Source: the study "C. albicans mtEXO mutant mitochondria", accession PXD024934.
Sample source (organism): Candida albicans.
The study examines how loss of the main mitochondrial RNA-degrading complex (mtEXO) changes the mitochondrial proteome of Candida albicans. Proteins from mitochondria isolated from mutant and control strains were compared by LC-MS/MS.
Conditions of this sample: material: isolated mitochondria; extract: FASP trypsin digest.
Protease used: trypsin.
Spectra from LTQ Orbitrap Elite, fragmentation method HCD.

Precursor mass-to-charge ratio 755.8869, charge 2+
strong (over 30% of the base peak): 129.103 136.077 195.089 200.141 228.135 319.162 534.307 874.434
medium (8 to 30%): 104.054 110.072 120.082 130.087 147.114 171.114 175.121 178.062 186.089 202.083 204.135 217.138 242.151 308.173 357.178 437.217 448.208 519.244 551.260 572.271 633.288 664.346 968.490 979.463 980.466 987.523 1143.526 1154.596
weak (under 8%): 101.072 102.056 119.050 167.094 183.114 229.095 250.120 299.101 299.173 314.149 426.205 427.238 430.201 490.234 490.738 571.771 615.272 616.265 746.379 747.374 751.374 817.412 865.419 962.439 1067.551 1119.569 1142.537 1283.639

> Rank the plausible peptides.
NLESVGYVDPYVR, 99%

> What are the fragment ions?
136.08: imm(Y) | 534.31: y4 | 200.14: a2 | 228.14: b2 | 968.49: y8 | 357.18: b3 | 1154.60: y10 | 175.12: y1 | 747.37: parent-NH3^2 | 102.06: imm(E) | 1283.64: y11 | 1067.55: y9 | 426.21: b4-H2O

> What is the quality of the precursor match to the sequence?
Calculation gives m/z 755.8805, hence an error of +8.5 ppm.